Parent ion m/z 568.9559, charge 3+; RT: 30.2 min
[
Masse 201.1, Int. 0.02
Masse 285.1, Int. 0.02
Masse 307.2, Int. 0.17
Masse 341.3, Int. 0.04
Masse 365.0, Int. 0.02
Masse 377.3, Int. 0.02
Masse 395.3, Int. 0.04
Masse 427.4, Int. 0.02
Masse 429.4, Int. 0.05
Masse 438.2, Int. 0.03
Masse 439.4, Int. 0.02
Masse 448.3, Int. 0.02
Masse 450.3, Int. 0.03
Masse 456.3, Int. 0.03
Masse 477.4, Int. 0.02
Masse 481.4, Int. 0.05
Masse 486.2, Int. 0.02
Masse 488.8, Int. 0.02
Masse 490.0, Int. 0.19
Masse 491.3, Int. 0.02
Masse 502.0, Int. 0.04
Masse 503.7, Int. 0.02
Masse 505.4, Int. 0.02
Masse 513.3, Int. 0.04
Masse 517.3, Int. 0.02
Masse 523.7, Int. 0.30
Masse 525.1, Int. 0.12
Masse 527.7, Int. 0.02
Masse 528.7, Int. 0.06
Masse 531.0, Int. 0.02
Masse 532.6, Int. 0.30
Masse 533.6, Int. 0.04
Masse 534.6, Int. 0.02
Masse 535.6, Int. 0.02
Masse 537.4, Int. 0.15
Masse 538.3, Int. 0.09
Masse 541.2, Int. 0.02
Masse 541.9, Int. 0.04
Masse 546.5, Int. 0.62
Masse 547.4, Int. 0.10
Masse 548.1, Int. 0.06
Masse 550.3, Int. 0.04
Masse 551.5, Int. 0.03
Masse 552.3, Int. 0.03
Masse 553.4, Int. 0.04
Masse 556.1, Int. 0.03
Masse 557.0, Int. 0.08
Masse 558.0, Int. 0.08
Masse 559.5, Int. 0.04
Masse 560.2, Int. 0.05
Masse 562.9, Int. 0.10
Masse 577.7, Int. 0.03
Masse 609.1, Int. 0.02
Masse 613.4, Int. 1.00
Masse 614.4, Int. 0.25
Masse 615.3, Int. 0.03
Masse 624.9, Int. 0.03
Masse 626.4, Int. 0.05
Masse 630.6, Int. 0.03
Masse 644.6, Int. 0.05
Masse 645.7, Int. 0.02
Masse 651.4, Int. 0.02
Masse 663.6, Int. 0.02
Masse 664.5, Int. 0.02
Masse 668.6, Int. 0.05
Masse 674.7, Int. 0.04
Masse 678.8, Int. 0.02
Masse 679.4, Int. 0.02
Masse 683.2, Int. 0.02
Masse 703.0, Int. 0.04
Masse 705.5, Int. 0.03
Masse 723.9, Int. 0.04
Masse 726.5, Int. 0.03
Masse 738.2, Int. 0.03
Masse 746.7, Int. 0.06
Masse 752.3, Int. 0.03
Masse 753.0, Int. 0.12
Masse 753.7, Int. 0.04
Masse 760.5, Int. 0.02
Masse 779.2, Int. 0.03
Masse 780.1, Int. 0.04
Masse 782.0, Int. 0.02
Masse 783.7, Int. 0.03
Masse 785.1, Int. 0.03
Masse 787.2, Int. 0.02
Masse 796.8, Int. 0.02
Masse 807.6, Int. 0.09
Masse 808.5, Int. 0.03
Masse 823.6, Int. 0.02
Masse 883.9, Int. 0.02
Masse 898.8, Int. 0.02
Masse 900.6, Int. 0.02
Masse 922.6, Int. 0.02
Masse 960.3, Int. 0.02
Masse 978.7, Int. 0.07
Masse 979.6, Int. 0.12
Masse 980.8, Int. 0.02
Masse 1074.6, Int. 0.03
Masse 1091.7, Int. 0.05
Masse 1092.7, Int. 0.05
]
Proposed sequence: RAEVTSYN(deam)GIPSGPQK (prob. 98%)
PTMs: deamidation on N8; Elemental formula: C73H117N21O26; Monoisotopic mass: 1703.8479 Da; Error: -1.2 ppm; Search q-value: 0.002; Protein match: Histone-lysine N-methyltransferase E(z) (E(z), P42124); Precursor neutral mass: 1703.846 Da; Order not shown by the fragments: R1-S6, P11-S12, G13-K16
Annotated peaks:
- y_6, 613.4
- b_10(2+), 546.5
- y_6 iso1, 614.4
- y_6(2+), 307.2
- b_9, 979.6
- b_7, 807.6
- b_10, 1092.7
- b_6, 644.6
- y_4, 429.4
- y_8, 783.7
- y_7, 726.5
- b_7 iso1, 808.5
- y_9, 898.8
- b_9 iso1, 980.8
- b_8, 922.6
- b_6 iso1, 645.7

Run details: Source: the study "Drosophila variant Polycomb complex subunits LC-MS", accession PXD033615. Source organism: Drosophila melanogaster. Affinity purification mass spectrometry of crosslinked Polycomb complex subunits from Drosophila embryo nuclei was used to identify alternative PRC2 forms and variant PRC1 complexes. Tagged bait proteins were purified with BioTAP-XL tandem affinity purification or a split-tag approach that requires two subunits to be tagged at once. Recorded for this sample: material: embryo nuclear extract; time: 12 to 24 h embryos; treatment: bait Jarid2; genotype: BioTAP-tagged transgenic line; method: BioTAP-XL affinity purification. Digestion: trypsin. MS2 fragmentation method: CID. Fragment masses are of low resolution, good to about 0.5 m/z.